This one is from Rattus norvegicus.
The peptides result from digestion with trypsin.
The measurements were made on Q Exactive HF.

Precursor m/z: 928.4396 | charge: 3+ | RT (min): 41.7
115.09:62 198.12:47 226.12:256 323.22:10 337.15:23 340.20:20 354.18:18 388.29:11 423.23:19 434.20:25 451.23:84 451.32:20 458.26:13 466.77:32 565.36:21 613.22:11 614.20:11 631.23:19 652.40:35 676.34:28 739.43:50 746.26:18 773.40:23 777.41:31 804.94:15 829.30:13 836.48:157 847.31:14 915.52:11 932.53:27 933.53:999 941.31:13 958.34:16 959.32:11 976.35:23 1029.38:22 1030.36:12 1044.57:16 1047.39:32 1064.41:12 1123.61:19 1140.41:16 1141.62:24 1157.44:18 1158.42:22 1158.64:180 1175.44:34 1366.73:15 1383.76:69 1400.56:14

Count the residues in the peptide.
It contains 24 residues.

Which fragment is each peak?
- y1 +K(+304.21), 451.32
- y2 +N, 565.36
- y3 +S, 652.40
- y4 +S, 739.43
- y5 +P, 836.48
- y6 +P, 933.53
- y8 +PQ, 1158.64
- y10 +PQ, 1383.76
- y12++ +PQ, 804.94
- b7, 631.23
- b8 +D, 746.26
- b9 +T, 847.31
- b10 +E, 976.35
- b11 +A, 1047.39
- b12 +Q, 1175.44
- b14 +PQ, 1400.56
- y6-H2O, 915.52
- y6-H2O++, 458.26
- y7-NH3, 1044.57
- y8-NH3, 1141.62
- y10-NH3, 1366.73
- b7-H2O, 613.22
- b7-NH3, 614.20
- b9-H2O, 829.30
- b10-H2O, 958.34
- b10-NH3, 959.32
- b11-H2O, 1029.38
- b11-NH3, 1030.36
- b12-H2O, 1157.44
- b12-NH3, 1158.42
- internal QP-CO, 198.12
- internal QP, 226.12
- internal QPQ, 354.18
- internal QPQP, 451.23
- internal PQPQPQ, 676.34

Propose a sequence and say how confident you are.
DGGGENTDTEAQPQPQPQPPSSNK(+304.21), 99%

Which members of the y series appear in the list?
y1, y2, y3, y4, y5, y6, y8, y10 and y12.

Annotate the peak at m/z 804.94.
The m/z 804.94 peak is y12++, meaning the last 12 residues (PQPQPQPPSSNK), charge 2+.